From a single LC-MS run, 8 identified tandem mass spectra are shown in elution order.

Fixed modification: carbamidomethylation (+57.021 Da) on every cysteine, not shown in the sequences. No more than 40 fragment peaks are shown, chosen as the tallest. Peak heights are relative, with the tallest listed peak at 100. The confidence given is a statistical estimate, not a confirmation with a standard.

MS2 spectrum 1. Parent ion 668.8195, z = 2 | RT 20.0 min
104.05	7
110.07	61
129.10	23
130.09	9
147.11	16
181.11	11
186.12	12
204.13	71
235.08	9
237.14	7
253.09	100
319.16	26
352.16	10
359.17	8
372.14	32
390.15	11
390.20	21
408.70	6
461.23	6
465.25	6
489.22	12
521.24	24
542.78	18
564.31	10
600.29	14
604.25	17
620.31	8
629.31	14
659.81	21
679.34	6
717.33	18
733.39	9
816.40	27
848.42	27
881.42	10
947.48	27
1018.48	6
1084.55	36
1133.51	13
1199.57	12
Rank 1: HDHVDLVMADGK (prob. 0.99)
Labelled peaks: 147.11 [y1], 204.13 [y2], 319.16 [y3], 390.20 [y4], 521.24 [y5], 620.31 [y6], 733.39 [y7], 848.42 [y8], 1084.55 [y10], 542.78 [y10²⁺], 1199.57 [y11], 600.29 [y11²⁺], 253.09 [b2], 390.15 [b3], 489.22 [b4], 604.25 [b5], 717.33 [b6], 359.17 [b6²⁺], 816.40 [b7], 408.70 [b7²⁺], 1018.48 [b9], 1133.51 [b10], 129.10 [y1-H2O], 130.09 [y1-NH3], 186.12 [y2-H2O], 465.25 [y9-H2O²⁺], 235.08 [b2-H2O], 372.14 [b3-H2O], 461.23 [a4], 659.81 [precursor-H2O²⁺], 237.14 [int HV], 352.16 [int DHV], 104.05 [immonium M], 110.07 [immonium H]

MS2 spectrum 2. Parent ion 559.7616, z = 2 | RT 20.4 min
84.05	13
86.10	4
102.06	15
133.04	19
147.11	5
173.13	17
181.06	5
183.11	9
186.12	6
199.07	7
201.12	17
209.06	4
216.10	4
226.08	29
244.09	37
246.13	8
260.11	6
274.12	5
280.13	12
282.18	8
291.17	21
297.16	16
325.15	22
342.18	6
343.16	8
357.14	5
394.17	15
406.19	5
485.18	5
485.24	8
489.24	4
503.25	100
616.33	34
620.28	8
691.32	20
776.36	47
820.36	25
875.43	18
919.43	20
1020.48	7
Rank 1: ENVCLPDGSK (prob. 0.99)
Labelled peaks: 147.11 [y1], 291.17 [y3], 406.19 [y4], 503.25 [y5], 616.33 [y6], 776.36 [y7], 875.43 [y8], 244.09 [b2], 343.16 [b3], 226.08 [b2-H2O], 325.15 [b3-H2O], 485.18 [b4-H2O], 102.06 [a1], 216.10 [a2], 246.13 [int CL-CO], 260.11 [int VC], 274.12 [int CL], 357.14 [int PDGS], 84.05 [immonium E-H2O], 86.10 [immonium L/I], 133.04 [immonium C(cam)]
Probably mixed in: VTVEAMNEAR (2+, m/z 560.28): 201.12 [b2], 489.24 [y4], 620.28 [y5], 691.32 [y6], 820.36 [y7], 919.43 [y8], 1020.48 [y9]

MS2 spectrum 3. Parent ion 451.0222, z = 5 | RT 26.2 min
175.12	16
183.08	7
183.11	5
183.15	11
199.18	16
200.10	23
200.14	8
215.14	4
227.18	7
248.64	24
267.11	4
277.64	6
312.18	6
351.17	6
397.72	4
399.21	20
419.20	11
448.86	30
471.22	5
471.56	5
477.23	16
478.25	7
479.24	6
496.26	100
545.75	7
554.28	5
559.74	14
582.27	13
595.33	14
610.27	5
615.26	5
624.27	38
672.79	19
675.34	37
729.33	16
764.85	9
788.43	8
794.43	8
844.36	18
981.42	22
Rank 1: FRDYFDHHEPIAQVPSHR (prob. 0.99)
Labelled peaks: 175.12 [y1], 312.18 [y2], 399.21 [y3], 496.26 [y4], 248.64 [y4²⁺], 595.33 [y5], 794.43 [y7], 397.72 [y7²⁺], 419.20 [b3], 582.27 [b4], 729.33 [b5], 844.36 [b6], 981.42 [b7], 559.74 [b8²⁺], 624.27 [b9²⁺], 672.79 [b10²⁺], 448.86 [b10³⁺], 764.85 [b12²⁺], 478.25 [y4-H2O], 479.24 [y4-NH3], 615.26 [b9-H2O²⁺], 554.28 [a4], 200.10 [int AQ], 267.11 [int HE]

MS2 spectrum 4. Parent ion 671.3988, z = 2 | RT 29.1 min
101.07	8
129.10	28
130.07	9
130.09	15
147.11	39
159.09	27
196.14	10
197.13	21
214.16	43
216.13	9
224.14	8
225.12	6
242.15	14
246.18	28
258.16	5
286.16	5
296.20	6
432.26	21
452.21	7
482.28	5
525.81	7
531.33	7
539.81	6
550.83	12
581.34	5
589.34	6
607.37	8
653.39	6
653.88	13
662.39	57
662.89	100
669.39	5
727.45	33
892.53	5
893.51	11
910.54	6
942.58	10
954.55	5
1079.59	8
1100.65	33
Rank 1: QLGTSKPVVWVK (prob. 0.99)
Labelled peaks: 147.11 [y1], 246.18 [y2], 432.26 [y3], 531.33 [y4], 727.45 [y6], 942.58 [y8], 1100.65 [y10], 550.83 [y10²⁺], 607.37 [y11²⁺], 242.15 [b2], 910.54 [b9], 129.10 [y1-H2O], 130.09 [y1-NH3], 224.14 [b2-H2O], 225.12 [b2-NH3], 892.53 [b9-H2O], 893.51 [b9-NH3], 1079.59 [b10-NH3], 539.81 [b10-H2O²⁺], 589.34 [b11-H2O²⁺], 101.07 [a1], 214.16 [a2], 662.39 [precursor-H2O²⁺], 662.89 [precursor-NH3²⁺], 197.13 [int PV], 216.13 [int SK], 258.16 [int VW-CO], 286.16 [int VW], 296.20 [int PVV], 482.28 [int PVVW], 581.34 [int PVVWV], 159.09 [immonium W]

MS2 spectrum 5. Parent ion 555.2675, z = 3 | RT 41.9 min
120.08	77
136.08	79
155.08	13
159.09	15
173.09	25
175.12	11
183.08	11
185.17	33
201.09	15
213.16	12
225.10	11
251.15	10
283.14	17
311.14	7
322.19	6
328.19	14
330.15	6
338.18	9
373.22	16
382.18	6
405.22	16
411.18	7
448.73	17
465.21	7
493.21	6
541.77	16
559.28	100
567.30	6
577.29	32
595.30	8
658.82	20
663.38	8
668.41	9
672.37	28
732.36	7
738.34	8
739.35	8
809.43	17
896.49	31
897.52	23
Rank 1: EAFYAWSHLPASER (prob. 0.99)
Labelled peaks: 175.12 [y1], 559.28 [y5], 672.37 [y6], 809.43 [y7], 405.22 [y7²⁺], 448.73 [y8²⁺], 541.77 [y9²⁺], 577.29 [y10²⁺], 658.82 [y11²⁺], 732.36 [y12²⁺], 201.09 [b2], 183.08 [b2-H2O], 330.15 [b3-H2O], 493.21 [b4-H2O], 173.09 [a2], 225.10 [int SH], 251.15 [int HL], 283.14 [int FY-CO], 311.14 [int FY], 338.18 [int SHL], 382.18 [int AFY], 411.18 [int WSH], 120.08 [immonium F], 136.08 [immonium Y], 159.09 [immonium W]

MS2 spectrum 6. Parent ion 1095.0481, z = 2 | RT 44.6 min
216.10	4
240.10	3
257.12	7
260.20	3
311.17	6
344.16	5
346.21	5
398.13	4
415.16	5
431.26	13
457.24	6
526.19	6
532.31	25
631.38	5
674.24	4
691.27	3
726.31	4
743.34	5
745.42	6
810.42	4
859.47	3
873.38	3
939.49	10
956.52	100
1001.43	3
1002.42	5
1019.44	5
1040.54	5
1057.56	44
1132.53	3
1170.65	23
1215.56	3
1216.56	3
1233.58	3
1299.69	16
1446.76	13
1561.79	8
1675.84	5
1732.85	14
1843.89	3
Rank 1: ISQQGNDFELTPNNVTGNLK (prob. 0.99)
Labelled peaks: 260.20 [y2], 431.26 [y4], 532.31 [y5], 631.38 [y6], 745.42 [y7], 859.47 [y8], 956.52 [y9], 1057.56 [y10], 1170.65 [y11], 1299.69 [y12], 1446.76 [y13], 1561.79 [y14], 1675.84 [y15], 1732.85 [y16], 457.24 [b4], 743.34 [b7], 1019.44 [b9], 1132.53 [b10], 1233.58 [b11], 939.49 [y9-NH3], 1040.54 [y10-NH3], 1843.89 [y17-NH3], 311.17 [b3-H2O], 726.31 [b7-NH3], 873.38 [b8-NH3], 1001.43 [b9-H2O], 1002.42 [b9-NH3], 1215.56 [b11-H2O], 216.10 [int SQ], 257.12 [int QQ], 344.16 [int SQQ], 415.16 [int QGND], 1216.56 [b11-H2O iso1]

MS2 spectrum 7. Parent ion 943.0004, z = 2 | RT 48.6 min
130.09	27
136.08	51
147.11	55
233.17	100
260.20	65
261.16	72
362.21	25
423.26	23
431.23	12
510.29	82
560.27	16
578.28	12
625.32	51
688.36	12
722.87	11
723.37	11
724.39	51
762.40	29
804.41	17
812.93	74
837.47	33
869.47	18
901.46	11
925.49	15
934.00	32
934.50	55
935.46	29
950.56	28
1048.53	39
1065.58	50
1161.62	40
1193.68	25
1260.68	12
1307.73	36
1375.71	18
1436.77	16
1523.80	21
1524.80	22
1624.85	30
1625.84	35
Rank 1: FLTSENKDLIVDSYLK (prob. 0.99)
Labelled peaks: 147.11 [y1], 260.20 [y2], 423.26 [y3], 510.29 [y4], 625.32 [y5], 724.39 [y6], 837.47 [y7], 950.56 [y8], 1065.58 [y9], 1193.68 [y10], 1307.73 [y11], 1436.77 [y12], 1523.80 [y13], 762.40 [y13²⁺], 1624.85 [y14], 812.93 [y14²⁺], 869.47 [y15²⁺], 261.16 [b2], 362.21 [b3], 578.28 [b5], 1048.53 [b9], 1161.62 [b10], 1260.68 [b11], 1375.71 [b12], 688.36 [b12²⁺], 130.09 [y1-NH3], 431.23 [b4-H2O], 560.27 [b5-H2O], 722.87 [b13-H2O²⁺], 233.17 [a2], 934.00 [precursor-H2O²⁺], 934.50 [precursor-NH3²⁺], 136.08 [immonium Y], 723.37 [b13-H2O²⁺ iso1], 1524.80 [y13 iso1], 1625.84 [y14 iso1]

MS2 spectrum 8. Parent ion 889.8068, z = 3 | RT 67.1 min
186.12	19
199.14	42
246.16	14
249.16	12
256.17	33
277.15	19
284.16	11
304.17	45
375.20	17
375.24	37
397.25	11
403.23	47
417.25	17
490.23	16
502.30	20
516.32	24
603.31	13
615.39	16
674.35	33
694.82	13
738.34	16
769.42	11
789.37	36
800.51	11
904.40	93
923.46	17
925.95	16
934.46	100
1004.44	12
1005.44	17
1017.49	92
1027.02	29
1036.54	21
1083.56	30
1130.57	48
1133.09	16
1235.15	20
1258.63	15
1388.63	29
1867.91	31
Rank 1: VVGFVLGKPPASEQQLIDDAIDEAR (prob. 0.99)
Labelled peaks: 246.16 [y2], 375.20 [y3], 490.23 [y4], 603.31 [y5], 674.35 [y6], 789.37 [y7], 904.40 [y8], 1017.49 [y9], 1130.57 [y10], 1258.63 [y11], 1867.91 [y17], 934.46 [y17²⁺], 1027.02 [y19²⁺], 1083.56 [y20²⁺], 1133.09 [y21²⁺], 1235.15 [y23²⁺], 199.14 [b2], 256.17 [b3], 403.23 [b4], 502.30 [b5], 615.39 [b6], 800.51 [b8], 769.42 [b15²⁺], 925.95 [y17-NH3²⁺], 375.24 [a4], 186.12 [int GK], 304.17 [int VGF], 417.25 [int GFVL]

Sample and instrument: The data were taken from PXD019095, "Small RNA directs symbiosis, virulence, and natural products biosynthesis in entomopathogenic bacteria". The sample under study is from Photorhabdus laumondii. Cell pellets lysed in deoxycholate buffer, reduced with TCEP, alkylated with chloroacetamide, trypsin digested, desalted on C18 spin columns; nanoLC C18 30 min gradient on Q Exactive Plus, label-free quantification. Proteins were subjected to digestion with trypsin.